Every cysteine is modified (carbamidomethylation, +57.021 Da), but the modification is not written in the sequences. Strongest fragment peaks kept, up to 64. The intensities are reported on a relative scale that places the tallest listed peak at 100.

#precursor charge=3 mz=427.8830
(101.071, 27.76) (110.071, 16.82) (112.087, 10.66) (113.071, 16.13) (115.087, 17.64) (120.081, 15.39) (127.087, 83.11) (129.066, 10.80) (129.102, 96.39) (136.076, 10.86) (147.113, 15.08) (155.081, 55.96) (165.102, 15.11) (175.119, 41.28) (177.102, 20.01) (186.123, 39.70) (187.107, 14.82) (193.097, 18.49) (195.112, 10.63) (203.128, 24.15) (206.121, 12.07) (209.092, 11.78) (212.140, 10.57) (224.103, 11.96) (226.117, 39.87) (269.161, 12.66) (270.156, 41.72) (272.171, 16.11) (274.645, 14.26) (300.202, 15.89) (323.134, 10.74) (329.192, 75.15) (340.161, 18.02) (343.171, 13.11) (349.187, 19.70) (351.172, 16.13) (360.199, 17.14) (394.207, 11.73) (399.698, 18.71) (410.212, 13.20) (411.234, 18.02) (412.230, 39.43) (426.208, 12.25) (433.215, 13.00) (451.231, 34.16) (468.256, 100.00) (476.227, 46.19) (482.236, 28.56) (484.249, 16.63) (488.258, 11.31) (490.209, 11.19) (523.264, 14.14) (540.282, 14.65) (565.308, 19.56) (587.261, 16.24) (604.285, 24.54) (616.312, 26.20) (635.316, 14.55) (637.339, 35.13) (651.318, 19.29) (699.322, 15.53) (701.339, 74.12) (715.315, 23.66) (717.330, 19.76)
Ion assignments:
m/z 175.119: y1 +R
m/z 272.171: y2 +P
m/z 329.192: y3 +G
m/z 165.102: y3^2+
m/z 717.330: y6 +PQM[Dioxidation]
m/z 186.123: b2 +KG
m/z 411.234: b4 +PQ
m/z 206.121: b4^2+
m/z 468.256: b5 +G
m/z 565.308: b6 +P
m/z 394.207: b4-NH3
m/z 451.231: b5-NH3
m/z 226.117: b5-NH3^2+
m/z 274.645: b6-NH3^2+
m/z 340.161: int GPQG
m/z 101.071: imm Q
m/z 112.087: imm R-NH3
Top candidate: KGPQGPPQM[Dioxidation]GPR
Confidence in the match: 90%
Mods: dioxidation on M9
Molecular formula: C53H88N18O17S
Monoisotopic mass: 1280.6296 Da
Precursor error: -1.9 ppm
Cleavages seen: 7 of 11
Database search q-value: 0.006
Protein: Photosystem I reaction center subunit VI, chloroplastic (AXG93_1838s1400, A0A176WF41)
Taxon: Marchantia polymorpha
Observed mass: 1280.627 Da

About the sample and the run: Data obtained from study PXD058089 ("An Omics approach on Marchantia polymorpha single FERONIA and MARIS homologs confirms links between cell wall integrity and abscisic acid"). Sample organism: Marchantia polymorpha. Recorded for this sample: run type: fraction series; material: thallus with rhizoids; pooled conditions: Tak-1, Tak-2, Mpfer-1, Mpmri-1; extract: strong cation exchange fractionation; fraction: SCX fraction 8. The proteins were cleaved with trypsin. Note that the data were acquired on Q Exactive Plus with HCD fragmentation.